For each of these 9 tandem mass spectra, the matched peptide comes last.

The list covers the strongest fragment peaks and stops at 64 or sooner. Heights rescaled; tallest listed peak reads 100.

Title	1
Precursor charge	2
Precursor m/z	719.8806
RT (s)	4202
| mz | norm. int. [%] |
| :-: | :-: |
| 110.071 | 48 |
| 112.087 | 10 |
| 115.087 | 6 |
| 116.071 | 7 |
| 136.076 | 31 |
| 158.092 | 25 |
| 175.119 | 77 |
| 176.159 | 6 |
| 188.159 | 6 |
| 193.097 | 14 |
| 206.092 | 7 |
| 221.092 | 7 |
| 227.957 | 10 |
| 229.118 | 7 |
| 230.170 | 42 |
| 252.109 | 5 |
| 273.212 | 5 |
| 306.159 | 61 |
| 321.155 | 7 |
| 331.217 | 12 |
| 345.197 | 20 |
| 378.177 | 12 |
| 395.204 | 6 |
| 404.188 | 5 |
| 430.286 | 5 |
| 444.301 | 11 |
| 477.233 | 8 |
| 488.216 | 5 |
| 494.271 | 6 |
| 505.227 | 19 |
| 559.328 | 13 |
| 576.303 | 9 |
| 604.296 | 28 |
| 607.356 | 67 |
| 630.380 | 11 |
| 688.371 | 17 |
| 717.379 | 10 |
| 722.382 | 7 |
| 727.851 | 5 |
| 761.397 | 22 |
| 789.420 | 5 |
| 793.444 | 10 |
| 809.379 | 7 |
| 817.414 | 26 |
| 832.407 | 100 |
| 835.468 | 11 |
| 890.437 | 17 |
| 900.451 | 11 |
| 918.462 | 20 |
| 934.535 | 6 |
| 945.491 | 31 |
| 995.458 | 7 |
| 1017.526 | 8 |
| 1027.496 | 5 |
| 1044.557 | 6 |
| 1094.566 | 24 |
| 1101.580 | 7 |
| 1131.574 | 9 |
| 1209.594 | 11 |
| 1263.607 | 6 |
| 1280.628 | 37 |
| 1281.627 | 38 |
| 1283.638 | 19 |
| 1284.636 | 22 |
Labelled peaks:
- 175.119: y1 +R
- 395.204: y3 +GY
- 494.271: y4 +V
- 607.356: y5 +L
- 722.382: y6 +D
- 835.468: y7 +I
- 934.535: y8 +V
- 1094.566: y9 +C(+57.02)
- 345.197: b1 +(+229.16)-D
- 505.227: b2 +C(+57.02)
- 604.296: b3 +V
- 717.379: b4 +I
- 832.407: b5 +D
- 945.491: b6 +L
- 1044.557: b7 +V
- 1101.580: b8 +G
- 158.092: y1-NH3
- 321.155: y2-NH3
- 378.177: y3-NH3
- 477.233: a2
- 576.303: a3
- 193.097: internal GY-CO
- 221.092: internal GY
- 229.118: internal ID
- 488.216: internal C(+57.02)VID
- 112.087: imm(R-NH3)
- 136.076: imm(Y)
- 230.170: whole tag
Sequence: (+229.16)-DC(+57.02)VIDLVGYR 0.99
Error: -1.6 ppm | Matched intensity: 54% | Backbone bonds with an ion: 9 of 9 | From protein: 2-oxoglutarate dehydrogenase, mitochondrial (Ogdh1, A8JNU6) | Protein positions: 494-503

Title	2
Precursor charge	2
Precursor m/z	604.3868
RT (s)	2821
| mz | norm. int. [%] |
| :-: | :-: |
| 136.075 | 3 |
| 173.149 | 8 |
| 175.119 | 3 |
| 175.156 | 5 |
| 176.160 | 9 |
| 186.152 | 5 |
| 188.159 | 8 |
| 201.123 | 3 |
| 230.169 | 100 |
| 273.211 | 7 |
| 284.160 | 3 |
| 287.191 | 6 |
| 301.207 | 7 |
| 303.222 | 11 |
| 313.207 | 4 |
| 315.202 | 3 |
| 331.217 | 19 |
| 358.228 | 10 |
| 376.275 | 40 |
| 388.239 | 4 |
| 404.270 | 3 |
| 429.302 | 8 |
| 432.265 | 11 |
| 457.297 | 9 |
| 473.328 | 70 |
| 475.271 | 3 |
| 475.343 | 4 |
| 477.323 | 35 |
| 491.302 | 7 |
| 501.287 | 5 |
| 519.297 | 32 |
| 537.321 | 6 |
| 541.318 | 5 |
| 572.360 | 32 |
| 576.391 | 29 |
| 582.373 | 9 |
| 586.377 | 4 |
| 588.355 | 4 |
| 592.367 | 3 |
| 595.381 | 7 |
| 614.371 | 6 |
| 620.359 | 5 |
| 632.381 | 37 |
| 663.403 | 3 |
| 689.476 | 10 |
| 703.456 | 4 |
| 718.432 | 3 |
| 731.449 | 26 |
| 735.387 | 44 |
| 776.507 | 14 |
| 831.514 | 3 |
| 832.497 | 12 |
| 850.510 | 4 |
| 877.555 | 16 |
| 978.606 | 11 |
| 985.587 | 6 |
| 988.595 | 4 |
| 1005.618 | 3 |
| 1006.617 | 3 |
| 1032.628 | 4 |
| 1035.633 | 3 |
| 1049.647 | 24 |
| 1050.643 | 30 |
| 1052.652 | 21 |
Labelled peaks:
- 376.275: y1 +K(+229.16)
- 477.323: y2 +T
- 576.391: y3 +V
- 689.476: y4 +I
- 776.507: y5 +S
- 877.555: y6 +T
- 331.217: b1 +(+229.16)-T
- 432.265: b2 +T
- 519.297: b3 +S
- 632.381: b4 +I
- 731.449: b5 +V
- 832.497: b6 +T
- 501.287: b3-H2O
- 614.371: b4-H2O
- 303.222: a1
- 404.270: a2
- 491.302: a3
- 703.456: a5
- 595.381: precursor-H2O^2
- 230.169: whole tag
Sequence: (+229.16)-TTSIVTK(+229.16) 0.99
Error: +0.1 ppm | Matched intensity: 51% | Backbone bonds with an ion: 6 of 6

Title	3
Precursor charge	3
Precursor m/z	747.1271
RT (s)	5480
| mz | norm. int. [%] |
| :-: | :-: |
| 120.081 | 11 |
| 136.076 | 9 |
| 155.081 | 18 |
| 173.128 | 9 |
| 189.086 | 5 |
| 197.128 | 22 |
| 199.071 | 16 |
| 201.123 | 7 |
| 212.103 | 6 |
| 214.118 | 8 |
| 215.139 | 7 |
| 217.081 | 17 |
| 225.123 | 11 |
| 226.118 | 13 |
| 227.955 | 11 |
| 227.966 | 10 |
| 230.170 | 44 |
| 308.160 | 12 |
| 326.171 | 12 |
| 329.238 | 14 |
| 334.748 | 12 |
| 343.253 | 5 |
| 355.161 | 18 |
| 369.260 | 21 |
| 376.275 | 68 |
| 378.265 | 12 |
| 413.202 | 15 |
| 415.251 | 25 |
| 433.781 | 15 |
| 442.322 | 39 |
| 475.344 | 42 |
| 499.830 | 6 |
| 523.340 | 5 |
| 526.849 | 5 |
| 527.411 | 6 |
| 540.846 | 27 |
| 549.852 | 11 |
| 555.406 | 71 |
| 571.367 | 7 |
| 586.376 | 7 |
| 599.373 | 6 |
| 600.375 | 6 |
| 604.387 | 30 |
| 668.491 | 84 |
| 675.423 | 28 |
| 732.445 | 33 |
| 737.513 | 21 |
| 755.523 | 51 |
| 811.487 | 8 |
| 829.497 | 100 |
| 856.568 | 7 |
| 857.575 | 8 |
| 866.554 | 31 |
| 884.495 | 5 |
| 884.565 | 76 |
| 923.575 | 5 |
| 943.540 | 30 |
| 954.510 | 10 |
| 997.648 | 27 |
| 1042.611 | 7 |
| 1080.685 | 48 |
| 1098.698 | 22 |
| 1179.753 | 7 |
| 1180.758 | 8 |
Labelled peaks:
- 376.275: y1 +K(+229.16)
- 475.344: y2 +V
- 604.387: y3 +E
- 675.423: y4 +A
- 732.445: y5 +G
- 829.497: y6 +P
- 415.251: y6^2
- 943.540: y7 +N
- 1042.611: y8 +V
- 329.238: b1 +(+229.16)-V
- 442.322: b2 +L
- 555.406: b3 +I
- 668.491: b4 +I
- 755.523: b5 +S
- 884.565: b6 +E
- 997.648: b7 +L
- 1098.698: b8 +T
- 586.376: y3-H2O
- 811.487: y6-H2O
- 737.513: b5-H2O
- 866.554: b6-H2O
- 1080.685: b8-H2O
- 1179.753: b9-H2O
- 527.411: a3
- 856.568: a6
- 155.081: internal PG
- 173.128: internal IS-CO
- 189.086: internal SE-CO
- 197.128: internal LT-H2O
- 199.071: internal SE-H2O
- 201.123: internal IS
- 212.103: internal NP
- 214.118: internal VN
- 215.139: internal LT
- 217.081: internal SE
- 226.118: internal PGA
- 355.161: internal PGAE
- 230.170: whole tag
- 857.575: a6+i
- 1180.758: b9-H2O+i
Sequence: (+229.16)-VLIISELTVVNPGAEVK(+229.16) 0.99
Error: -0.4 ppm | Matched intensity: 81% | Backbone bonds with an ion: 16 of 16 | From protein: Replication protein A 70 kDa DNA-binding subunit (RPA1, Q24492) | Protein positions: 96-112

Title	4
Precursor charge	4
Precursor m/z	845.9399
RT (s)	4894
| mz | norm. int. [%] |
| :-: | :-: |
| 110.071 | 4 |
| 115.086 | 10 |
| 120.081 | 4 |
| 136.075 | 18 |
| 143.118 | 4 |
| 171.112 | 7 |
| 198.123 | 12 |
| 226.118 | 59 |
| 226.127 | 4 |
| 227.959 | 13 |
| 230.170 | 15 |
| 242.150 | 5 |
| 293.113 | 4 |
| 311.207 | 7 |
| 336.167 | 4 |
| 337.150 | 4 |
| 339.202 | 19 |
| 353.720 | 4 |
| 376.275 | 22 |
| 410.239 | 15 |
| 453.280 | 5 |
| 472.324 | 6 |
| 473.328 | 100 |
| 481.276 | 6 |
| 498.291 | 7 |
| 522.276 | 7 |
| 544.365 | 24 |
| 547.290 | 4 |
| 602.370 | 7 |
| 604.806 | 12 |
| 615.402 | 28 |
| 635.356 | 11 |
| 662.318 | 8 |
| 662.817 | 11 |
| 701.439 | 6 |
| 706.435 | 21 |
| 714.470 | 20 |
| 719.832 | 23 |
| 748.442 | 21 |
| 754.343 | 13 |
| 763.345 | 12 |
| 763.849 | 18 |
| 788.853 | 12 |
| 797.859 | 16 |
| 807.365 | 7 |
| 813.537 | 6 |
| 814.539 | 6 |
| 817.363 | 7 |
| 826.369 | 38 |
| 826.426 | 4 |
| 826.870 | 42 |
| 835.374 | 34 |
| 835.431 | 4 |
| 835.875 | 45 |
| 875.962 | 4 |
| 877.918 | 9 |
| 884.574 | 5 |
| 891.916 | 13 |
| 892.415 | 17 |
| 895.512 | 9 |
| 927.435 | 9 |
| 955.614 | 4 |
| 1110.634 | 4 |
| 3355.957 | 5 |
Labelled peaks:
- 376.275: y1 +K(+229.16)
- 473.328: y2 +P
- 544.365: y3 +A
- 615.402: y4 +A
- 714.470: y5 +V
- 813.537: y6 +V
- 884.574: y7 +A
- 955.614: y8 +A
- 522.276: b2 +(+229.16)-YE
- 635.356: b3 +L
- 748.442: b4 +L
- 895.512: b5 +F
- 242.150: internal AAV
- 339.202: internal PQI
- 410.239: internal PQIA
- 481.276: internal PQIAA
- 120.081: imm(F)
- 136.075: imm(Y)
- 230.170: whole tag
- 814.539: y6+i
Sequence: (+229.16)-YELLFMDDDDSSGLEQPQIAAVVAAPK(+229.16) 0.90
Error: +1.2 ppm | Matched intensity: 38% | Backbone bonds with an ion: 12 of 26 | From protein: Flagrante delicto Y, isoform D (FDY, D2A6L8) | Protein positions: 9-35

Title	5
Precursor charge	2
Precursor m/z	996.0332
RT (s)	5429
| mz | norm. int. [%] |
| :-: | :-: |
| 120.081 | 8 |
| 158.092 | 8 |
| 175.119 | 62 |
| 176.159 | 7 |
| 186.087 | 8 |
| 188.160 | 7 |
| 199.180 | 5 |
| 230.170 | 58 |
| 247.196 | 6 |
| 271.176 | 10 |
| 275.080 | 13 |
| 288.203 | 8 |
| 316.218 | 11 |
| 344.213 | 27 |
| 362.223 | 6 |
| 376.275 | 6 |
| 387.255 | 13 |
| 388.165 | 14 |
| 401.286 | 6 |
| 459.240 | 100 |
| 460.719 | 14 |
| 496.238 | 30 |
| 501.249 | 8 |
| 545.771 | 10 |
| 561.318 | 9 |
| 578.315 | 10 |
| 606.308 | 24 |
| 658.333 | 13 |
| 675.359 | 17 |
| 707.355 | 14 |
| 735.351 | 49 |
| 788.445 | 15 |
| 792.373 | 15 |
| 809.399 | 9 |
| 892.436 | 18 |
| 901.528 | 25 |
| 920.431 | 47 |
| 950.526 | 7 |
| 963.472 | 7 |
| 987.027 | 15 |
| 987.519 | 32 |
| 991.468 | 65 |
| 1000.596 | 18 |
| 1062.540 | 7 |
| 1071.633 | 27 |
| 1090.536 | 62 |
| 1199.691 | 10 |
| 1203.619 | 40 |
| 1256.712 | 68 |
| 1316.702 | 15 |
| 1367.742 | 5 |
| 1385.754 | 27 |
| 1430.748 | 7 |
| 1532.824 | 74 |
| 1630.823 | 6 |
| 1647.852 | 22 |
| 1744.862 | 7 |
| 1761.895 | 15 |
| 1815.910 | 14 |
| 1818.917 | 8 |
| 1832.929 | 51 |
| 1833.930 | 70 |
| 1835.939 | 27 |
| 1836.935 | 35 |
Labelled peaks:
- 175.119: y1 +R
- 288.203: y2 +L
- 401.286: y3 +L
- 561.318: y4 +C(+57.02)
- 675.359: y5 +N
- 788.445: y6 +I
- 901.528: y7 +L
- 1000.596: y8 +V
- 1071.633: y9 +A
- 1199.691: y10 +Q
- 1256.712: y11 +G
- 1385.754: y12 +E
- 1532.824: y13 +F
- 1647.852: y14 +D
- 344.213: b1 +(+229.16)-N
- 459.240: b2 +D
- 606.308: b3 +F
- 735.351: b4 +E
- 792.373: b5 +G
- 920.431: b6 +Q
- 991.468: b7 +A
- 1090.536: b8 +V
- 1203.619: b9 +L
- 1316.702: b10 +I
- 1430.748: b11 +N
- 158.092: y1-NH3
- 271.176: y2-NH3
- 658.333: y5-NH3
- 1367.742: y12-H2O
- 1630.823: y14-NH3
- 316.218: a1
- 578.315: a3
- 707.355: a4
- 892.436: a6
- 963.472: a7
- 1062.540: a8
- 987.027: precursor-H2O^2
- 987.519: precursor-NH3^2
- 186.087: internal GQ
- 275.080: internal NC(+57.02)
- 388.165: internal INC(+57.02)
- 501.249: internal LINC(+57.02)
- 120.081: imm(F)
- 230.170: whole tag
Sequence: (+229.16)-NDFEGQAVLINC(+57.02)LLR 0.99
Error: +0.5 ppm | Matched intensity: 76% | Backbone bonds with an ion: 14 of 14

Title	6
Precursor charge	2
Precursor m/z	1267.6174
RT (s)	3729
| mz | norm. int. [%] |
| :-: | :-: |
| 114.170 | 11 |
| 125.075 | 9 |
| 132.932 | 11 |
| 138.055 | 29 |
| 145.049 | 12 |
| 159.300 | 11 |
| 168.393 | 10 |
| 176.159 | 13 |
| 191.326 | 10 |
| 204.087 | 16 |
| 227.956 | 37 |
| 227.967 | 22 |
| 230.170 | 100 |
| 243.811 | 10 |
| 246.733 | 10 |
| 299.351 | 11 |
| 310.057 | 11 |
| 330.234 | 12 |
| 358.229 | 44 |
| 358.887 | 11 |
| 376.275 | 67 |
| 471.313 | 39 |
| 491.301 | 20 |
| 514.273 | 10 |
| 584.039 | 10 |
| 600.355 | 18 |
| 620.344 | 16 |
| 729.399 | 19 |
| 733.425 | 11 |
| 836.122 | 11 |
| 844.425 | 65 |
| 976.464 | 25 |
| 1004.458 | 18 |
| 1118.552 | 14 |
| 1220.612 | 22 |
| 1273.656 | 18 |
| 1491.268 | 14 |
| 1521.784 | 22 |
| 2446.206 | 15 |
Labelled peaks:
- 376.275: y1 +K(+229.16)
- 491.301: y2 +D
- 620.344: y3 +E
- 733.425: y4 +L
- 1220.612: y8
- 358.229: b1 +(+229.16)-Q
- 471.313: b2 +L
- 600.355: b3 +E
- 729.399: b4 +E
- 844.425: b5 +D
- 1004.458: b6 +C(+57.02)
- 330.234: a1
- 976.464: a6
- 230.170: whole tag
Sequence: (+229.16)-QLEEDC(+57.02)PNVNVNC(+57.02)LEDK(+229.16) 0.99
Error: +0.3 ppm | Matched intensity: 57% | Backbone bonds with an ion: 11 of 16 | From protein: Drosophila dodeca-satellite protein 1 (Dp1, Q9U982) | Protein positions: 407-423

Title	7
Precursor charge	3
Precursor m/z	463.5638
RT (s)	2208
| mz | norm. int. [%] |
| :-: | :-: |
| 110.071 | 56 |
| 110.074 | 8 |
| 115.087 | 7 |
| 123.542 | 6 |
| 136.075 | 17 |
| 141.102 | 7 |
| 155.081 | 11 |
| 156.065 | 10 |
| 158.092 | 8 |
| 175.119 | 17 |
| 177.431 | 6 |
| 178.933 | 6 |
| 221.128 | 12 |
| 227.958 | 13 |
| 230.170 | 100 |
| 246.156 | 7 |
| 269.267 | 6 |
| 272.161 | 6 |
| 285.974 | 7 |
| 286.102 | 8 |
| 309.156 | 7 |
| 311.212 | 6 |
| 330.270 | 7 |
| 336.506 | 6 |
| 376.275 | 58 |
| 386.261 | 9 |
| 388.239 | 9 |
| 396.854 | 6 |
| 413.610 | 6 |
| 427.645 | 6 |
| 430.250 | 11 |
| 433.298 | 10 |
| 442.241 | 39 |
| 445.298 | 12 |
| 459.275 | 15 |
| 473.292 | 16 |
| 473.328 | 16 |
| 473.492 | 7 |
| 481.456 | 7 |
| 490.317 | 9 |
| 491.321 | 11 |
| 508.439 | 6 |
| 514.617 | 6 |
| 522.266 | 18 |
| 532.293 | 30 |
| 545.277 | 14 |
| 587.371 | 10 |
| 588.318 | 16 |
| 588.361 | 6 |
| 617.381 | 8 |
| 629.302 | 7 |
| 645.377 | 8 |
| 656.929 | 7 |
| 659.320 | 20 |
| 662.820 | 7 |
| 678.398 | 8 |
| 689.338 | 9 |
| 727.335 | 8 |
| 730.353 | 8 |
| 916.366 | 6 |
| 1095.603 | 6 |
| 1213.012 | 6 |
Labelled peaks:
- 175.119: y1 +R
- 246.156: y2 +A
- 522.266: y4 +FE
- 545.277: b3 +(+229.16)-EGE
- 659.320: b4 +N
- 730.353: b5 +A
- 158.092: y1-NH3
- 388.239: a2
- 110.071: imm(H)
- 230.170: whole tag
Sequence: (+229.16)-EGENAHFEAR 0.99
Error: +0.9 ppm | Matched intensity: 32% | Backbone bonds with an ion: 6 of 9

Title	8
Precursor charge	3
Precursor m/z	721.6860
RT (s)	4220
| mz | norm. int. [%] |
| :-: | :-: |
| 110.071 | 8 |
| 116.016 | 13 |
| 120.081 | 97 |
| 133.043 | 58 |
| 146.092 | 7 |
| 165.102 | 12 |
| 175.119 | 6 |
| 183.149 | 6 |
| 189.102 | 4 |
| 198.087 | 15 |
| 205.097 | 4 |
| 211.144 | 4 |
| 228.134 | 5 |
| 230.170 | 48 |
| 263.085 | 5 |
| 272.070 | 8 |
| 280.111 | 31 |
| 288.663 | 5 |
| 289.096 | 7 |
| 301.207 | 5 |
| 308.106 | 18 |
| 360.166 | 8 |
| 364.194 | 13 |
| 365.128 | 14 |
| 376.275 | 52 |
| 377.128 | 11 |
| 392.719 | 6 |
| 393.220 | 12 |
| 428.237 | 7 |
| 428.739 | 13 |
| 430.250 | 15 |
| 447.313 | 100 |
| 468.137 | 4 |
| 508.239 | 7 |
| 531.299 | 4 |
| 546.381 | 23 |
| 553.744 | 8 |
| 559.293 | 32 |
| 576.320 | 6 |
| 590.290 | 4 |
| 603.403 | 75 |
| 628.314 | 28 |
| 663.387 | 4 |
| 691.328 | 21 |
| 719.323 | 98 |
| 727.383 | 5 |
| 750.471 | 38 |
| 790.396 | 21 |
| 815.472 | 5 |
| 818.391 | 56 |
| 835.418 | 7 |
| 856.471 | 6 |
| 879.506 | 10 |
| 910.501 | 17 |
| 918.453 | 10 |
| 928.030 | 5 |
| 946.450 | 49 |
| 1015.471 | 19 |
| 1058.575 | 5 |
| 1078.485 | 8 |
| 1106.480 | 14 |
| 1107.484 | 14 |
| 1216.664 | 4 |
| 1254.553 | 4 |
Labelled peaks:
- 376.275: y1 +K(+229.16)
- 447.313: y2 +A
- 546.381: y3 +V
- 603.403: y4 +G
- 750.471: y5 +F
- 910.501: y6 +C(+57.02)
- 301.207: b1 +(+229.16)-A
- 430.250: b2 +E
- 559.293: b3 +E
- 719.323: b4 +C(+57.02)
- 818.391: b5 +V
- 946.450: b6 +Q
- 1106.480: b7 +C(+57.02)
- 531.299: a3
- 691.328: a4
- 790.396: a5
- 918.453: a6
- 1078.485: a7
- 205.097: internal FG
- 228.134: internal VQ
- 280.111: internal C(+57.02)F-CO
- 289.096: internal QC(+57.02)
- 308.106: internal C(+57.02)F
- 365.128: internal C(+57.02)FG
- 468.137: internal C(+57.02)FC(+57.02)
- 120.081: imm(F)
- 133.043: imm(C(cam))
- 230.170: whole tag
- 1107.484: b7+i
Sequence: (+229.16)-AEEC(+57.02)VQC(+57.02)FC(+57.02)FGVAK(+229.16) 0.99
Error: -0.1 ppm | Matched intensity: 76% | Backbone bonds with an ion: 13 of 13 | From protein: Terribly reduced optic lobes, isoform BD (trol, A0ACD4DAU3) | Protein positions: 1669-1682

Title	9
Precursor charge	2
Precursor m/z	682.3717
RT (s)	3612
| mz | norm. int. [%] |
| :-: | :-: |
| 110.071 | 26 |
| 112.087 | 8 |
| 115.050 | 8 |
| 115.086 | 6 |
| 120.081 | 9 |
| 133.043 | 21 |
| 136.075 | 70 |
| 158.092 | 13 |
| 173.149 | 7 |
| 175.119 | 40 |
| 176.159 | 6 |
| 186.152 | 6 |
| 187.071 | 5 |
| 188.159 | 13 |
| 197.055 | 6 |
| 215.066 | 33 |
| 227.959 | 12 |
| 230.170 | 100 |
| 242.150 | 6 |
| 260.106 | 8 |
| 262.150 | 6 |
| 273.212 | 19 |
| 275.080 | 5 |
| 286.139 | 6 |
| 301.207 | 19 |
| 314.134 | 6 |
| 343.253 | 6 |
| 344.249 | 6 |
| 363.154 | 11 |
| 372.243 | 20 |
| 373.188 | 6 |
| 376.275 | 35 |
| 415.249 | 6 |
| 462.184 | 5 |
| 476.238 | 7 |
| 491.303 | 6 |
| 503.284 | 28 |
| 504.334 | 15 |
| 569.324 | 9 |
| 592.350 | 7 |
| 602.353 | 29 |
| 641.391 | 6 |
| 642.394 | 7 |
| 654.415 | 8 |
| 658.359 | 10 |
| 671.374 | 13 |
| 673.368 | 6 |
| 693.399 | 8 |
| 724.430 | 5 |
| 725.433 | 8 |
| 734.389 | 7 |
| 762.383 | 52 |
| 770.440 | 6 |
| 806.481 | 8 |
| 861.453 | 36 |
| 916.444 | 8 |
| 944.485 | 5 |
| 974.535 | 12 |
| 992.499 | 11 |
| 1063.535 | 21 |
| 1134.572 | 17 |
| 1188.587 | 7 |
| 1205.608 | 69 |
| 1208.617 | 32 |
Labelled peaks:
- 175.119: y1 +R
- 262.150: y2 +S
- 992.499: y8
- 1063.535: y9 +A
- 301.207: b1 +(+229.16)-A
- 372.243: b2 +A
- 503.284: b3 +M
- 602.353: b4 +V
- 762.383: b5 +C(+57.02)
- 861.453: b6 +V
- 974.535: b7 +L
- 158.092: y1-NH3
- 273.212: a1
- 344.249: a2
- 734.389: a5
- 673.368: precursor-H2O^2
- 373.188: internal C(+57.02)VL
- 462.184: internal AMVC(+57.02)
- 112.087: imm(R-NH3)
- 133.043: imm(C(cam))
- 230.170: whole tag
Sequence: (+229.16)-AAMVC(+57.02)VLQSR 0.99
Error: -1.9 ppm | Matched intensity: 46% | Backbone bonds with an ion: 9 of 9 | From protein: Origin recognition complex subunit 3 (Orc3, Q9Y1B4) | Protein positions: 126-135

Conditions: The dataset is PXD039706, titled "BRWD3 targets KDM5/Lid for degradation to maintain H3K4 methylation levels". The sample comes from Drosophila melanogaster. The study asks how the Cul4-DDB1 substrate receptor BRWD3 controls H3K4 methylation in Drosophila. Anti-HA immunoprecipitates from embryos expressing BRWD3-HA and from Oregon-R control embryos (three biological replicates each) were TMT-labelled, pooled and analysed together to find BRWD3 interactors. 18-24 h embryos lysed in NP40 buffer; anti-HA magnetic bead IP; methanol/chloroform precipitation, trypsin digestion, TMT10plex labelling, pooled; MudPIT (C18/SCX) nanoLC-MS/MS with data-dependent HCD on Orbitrap. Sample conditions: material: embryos; time: 18-24 h after egg laying; extract: anti-HA immunoprecipitation; mixed conditions: BRWD3-HA IP and Oregon-R control IP, 3 replicates each. The enzyme used for digestion was trypsin. Fragmentation: HCD; instrument: Orbitrap Fusion.